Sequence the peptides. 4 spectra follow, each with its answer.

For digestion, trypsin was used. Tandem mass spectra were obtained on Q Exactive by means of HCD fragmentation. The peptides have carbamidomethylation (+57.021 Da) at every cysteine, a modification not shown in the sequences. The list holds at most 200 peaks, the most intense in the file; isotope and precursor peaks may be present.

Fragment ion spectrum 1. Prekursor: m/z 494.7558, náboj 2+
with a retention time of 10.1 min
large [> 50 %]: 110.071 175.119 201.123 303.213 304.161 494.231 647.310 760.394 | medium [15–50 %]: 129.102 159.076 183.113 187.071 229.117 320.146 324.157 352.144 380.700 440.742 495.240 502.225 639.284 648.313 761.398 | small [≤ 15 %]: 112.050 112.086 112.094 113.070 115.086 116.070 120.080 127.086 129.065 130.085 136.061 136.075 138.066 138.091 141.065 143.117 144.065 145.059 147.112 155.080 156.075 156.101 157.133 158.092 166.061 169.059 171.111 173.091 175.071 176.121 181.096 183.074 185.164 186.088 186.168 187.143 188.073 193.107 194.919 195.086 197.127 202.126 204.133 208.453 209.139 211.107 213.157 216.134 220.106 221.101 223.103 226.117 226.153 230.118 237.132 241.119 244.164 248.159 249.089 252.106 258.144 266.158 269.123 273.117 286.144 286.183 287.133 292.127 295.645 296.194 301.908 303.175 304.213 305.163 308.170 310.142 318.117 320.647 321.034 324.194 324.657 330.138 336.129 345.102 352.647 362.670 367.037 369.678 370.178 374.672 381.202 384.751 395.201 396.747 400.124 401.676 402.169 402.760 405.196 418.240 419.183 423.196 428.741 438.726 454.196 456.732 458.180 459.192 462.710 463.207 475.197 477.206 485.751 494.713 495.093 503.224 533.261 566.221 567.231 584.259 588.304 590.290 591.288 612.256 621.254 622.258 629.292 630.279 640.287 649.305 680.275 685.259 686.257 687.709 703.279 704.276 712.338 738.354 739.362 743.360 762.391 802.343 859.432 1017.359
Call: EVIGGDDKR (99%)
Calculated monoisotopic mass: 987.4985 Da
Bond coverage: 7 of 8
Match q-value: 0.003
Assignments: 647.310 = y6+, 201.123 = a2+, 175.119 = y1+, 303.213 = y2+, 760.394 = y7+, 229.117 = b2+, 648.313 = y6+ M+1, 380.700 = y7++, 324.157 = y6++, 761.398 = y7+ M+1, 211.107 = b2-H2O+, 590.290 = y5+, 418.240 = y3+, 158.092 = y1-NH3+, 304.213 = y2+ M+1, 485.751 = precursor-H2O++, 202.126 = a2+ M+1, 381.202 = y7++ M+1, 295.645 = y5++, 324.657 = y6++ M+1, 112.086 = imm(R-NH3), 630.279 = y6-NH3+, 185.164 = internal VI-CO, 591.288 = y5+ M+1, 143.117 = internal IG-CO, 629.292 = y6-H2O+, 171.111 = internal IG, 176.121 = y1+ M+1, 287.133 = y5-NH3++, 743.360 = y7-NH3+, 324.194 = b3-H2O+, 286.183 = y2-NH3+, 345.102 = internal GGDD, 533.261 = y4+, 213.157 = internal VI

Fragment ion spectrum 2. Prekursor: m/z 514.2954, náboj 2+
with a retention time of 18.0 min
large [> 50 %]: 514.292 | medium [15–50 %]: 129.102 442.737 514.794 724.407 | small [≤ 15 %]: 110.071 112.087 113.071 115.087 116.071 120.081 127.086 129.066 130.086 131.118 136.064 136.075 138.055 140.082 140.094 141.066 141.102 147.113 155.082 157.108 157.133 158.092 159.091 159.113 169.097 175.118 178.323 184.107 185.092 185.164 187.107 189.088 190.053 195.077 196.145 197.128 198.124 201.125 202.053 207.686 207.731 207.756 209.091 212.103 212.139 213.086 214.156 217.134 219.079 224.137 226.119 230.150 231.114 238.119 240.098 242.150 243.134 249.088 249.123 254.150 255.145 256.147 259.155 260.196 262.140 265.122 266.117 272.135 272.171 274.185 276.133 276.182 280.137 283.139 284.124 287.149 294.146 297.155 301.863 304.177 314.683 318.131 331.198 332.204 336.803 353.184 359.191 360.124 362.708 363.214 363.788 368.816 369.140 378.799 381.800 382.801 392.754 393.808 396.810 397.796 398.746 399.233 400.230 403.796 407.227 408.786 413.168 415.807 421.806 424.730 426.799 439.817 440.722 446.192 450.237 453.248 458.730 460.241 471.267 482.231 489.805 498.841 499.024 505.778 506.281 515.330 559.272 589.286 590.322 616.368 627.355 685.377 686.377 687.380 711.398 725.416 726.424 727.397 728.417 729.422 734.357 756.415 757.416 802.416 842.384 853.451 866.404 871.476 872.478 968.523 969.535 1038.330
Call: RFPGVAGAPR (99%)
Calculated monoisotopic mass: 1026.5723 Da
Bond coverage: 8 of 9
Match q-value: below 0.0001
Assignments: 514.292 = precursor++, 514.794 = precursor++ M+1, 724.407 = y8+, 255.145 = y2-NH3+, 505.778 = precursor-NH3++, 175.118 = y1+, 871.476 = y9+, 157.108 = y1-H2O+, 728.417 = a8+, 756.415 = b8+, 112.087 = imm(R-NH3), 506.281 = precursor-NH3++ M+1, 120.081 = imm(F), 725.416 = y8+ M+1, 729.422 = a8+ M+1, 158.092 = y1-NH3+, 226.119 = internal GAP, 872.478 = y9+ M+1, 362.708 = y8++, 685.377 = b7+, 276.182 = a2+, 304.177 = b2+, 757.416 = b8+ M+1, 471.267 = y5+, 272.171 = y2+, 287.149 = b2-NH3+, 297.155 = internal AGAP, 627.355 = y7+, 254.150 = internal PGV, 256.147 = y2-NH3+ M+1, 726.424 = y8+ M+2, 453.248 = internal PGVAGA, 686.377 = b7+ M+1, 400.230 = y4+, 314.683 = b6++

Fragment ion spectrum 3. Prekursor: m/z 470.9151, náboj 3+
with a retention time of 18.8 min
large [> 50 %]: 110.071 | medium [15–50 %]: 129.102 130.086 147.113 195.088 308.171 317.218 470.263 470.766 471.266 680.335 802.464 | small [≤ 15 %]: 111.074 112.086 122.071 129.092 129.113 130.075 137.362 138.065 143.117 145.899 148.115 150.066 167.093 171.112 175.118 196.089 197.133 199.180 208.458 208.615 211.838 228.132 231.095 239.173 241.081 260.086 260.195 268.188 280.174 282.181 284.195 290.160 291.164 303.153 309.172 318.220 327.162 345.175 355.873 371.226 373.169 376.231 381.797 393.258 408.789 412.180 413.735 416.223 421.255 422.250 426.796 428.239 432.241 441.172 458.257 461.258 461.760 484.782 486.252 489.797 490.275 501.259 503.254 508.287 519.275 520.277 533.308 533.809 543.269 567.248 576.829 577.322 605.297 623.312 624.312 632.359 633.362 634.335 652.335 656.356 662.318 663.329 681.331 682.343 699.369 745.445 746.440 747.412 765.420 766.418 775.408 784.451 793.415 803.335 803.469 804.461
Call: EESPLRPVSPSGR (90%)
Calculated monoisotopic mass: 1409.7263 Da
Bond coverage: 8 of 12
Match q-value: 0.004
Assignments: 533.308 = y10++, 576.829 = y11++, 416.223 = y4+, 699.369 = y7+, 503.254 = y5+, 175.118 = y1+, 533.809 = y10++ M+1, 241.081 = b2-H2O+, 428.239 = y8++, 208.615 = y4++, 484.782 = y9++, 231.095 = a2+, 355.873 = y10+++, 112.086 = imm(R-NH3), 129.113 = imm(R)

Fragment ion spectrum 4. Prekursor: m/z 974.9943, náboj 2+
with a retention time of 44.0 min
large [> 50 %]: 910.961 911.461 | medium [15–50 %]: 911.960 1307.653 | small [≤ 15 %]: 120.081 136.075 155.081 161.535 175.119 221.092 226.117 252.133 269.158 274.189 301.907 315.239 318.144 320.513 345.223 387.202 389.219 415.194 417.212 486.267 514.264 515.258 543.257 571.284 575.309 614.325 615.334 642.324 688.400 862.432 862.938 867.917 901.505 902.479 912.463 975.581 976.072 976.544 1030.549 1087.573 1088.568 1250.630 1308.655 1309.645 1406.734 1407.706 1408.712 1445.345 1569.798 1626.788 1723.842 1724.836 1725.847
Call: GAPPGYVGYGEGGVLTEAVR (99%)
Calculated monoisotopic mass: 1947.9690 Da
Bond coverage: 15 of 19
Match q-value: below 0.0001
Assignments: 910.961 = y18++, 911.461 = y18++ M+1, 911.960 = y18++ M+2, 1307.653 = y13+, 1308.655 = y13+ M+1, 1087.573 = y11+, 862.432 = y17++, 1406.734 = y14+, 514.264 = internal PPGYV, 415.194 = internal PPGY, 862.938 = y17++ M+1, 515.258 = a6+, 912.463 = y18++ M+3, 901.505 = y9+, 1088.568 = y11+ M+1, 175.119 = y1+, 1723.842 = y17+, 1724.836 = y17+ M+1, 614.325 = a7+, 543.257 = b6+, 345.223 = y3+, 1250.630 = y12+, 226.117 = b3+, 688.400 = y6+, 1626.788 = y16+, 252.133 = internal PPG, 642.324 = b7+, 318.144 = internal PGY, 221.092 = internal GY, 1030.549 = y10+, 571.284 = internal PPGYVG, 575.309 = y5+, 155.081 = internal PG, 1569.798 = y15+, 1725.847 = y17+ M+2, 136.075 = imm(Y), 274.189 = y2+, 417.212 = internal PGYV, 615.334 = a7+ M+1